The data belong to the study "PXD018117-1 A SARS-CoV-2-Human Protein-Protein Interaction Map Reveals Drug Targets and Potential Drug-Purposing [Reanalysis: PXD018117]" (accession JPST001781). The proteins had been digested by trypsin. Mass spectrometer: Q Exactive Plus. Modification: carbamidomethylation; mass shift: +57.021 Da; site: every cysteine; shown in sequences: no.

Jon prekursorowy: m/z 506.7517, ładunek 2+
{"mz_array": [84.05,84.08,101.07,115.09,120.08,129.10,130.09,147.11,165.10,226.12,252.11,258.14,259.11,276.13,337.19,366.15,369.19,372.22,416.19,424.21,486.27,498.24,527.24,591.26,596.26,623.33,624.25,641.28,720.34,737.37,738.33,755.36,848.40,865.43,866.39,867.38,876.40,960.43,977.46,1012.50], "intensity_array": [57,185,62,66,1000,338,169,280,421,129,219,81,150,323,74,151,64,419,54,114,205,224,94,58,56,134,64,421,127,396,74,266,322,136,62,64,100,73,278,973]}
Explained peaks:
imm Q-17	84.05
imm K-17	84.08
imm Q	101.07
imm F	120.08
y1-18	129.10
y1-17	130.09
y1	147.11
internal-PQ	226.12
internal-NH	252.11
y2-17	258.14
b2-17	259.11
b2	276.13
internal-NHN	366.15
y6^2	369.19
y3	372.22
y4	486.27
precursor-17^2	498.24
b4	527.24
y5	623.33
b5-17	624.25
b5	641.28
y6-17	720.34
y6	737.37
b6	738.33
y7-17	848.40
y7	865.43
b7	866.39
precursor	1012.50
First choice: FQNHNPQK
Conf.: almost certain, 99%
Modifications: none
Molecular formula: C44H65N15O13
Calculated monoisotopic mass: 1011.4886 Da
Explained intensity: 81%
Backbone bonds with an ion: 7 of 7
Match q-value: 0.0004
Observed mass: 1011.489 Da
Order taken from the database: none